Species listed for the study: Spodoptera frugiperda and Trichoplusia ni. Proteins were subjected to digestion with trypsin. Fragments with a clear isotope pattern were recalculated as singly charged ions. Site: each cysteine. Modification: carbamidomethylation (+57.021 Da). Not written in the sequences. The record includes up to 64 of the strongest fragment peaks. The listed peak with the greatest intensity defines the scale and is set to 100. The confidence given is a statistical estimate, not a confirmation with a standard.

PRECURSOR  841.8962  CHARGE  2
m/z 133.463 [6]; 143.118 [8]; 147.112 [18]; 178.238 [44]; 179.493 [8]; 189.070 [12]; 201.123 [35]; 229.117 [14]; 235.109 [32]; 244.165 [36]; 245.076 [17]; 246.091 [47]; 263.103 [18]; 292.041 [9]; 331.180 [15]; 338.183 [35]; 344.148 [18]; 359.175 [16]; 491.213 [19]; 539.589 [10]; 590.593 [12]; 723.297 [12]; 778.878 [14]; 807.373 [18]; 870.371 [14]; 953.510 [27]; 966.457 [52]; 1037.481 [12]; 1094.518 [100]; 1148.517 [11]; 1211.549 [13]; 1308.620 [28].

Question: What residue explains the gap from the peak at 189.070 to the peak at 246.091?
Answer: The spacing comes out at 57.021. That corresponds to glycine (G), residue mass 57.021.

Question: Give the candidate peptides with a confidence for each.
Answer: {"GMGLINNIFNDEAM[+15.9949]K": 0.99}

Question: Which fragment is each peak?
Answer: y1 = 147.112 | b2 = 189.070 | b3 = 246.091 | a4 = 331.180 | b4 = 359.175 | y6 = 723.297 | y7 = 870.371 | y10 = 1211.549

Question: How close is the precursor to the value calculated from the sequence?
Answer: Theoretical m/z 841.8975; mass error -1.5 ppm.

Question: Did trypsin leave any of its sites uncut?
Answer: No site was missed.

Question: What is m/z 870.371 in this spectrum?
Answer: m/z 870.371 is identified as y7, representing the last 7 residues (FNDEAMK), charge 1+.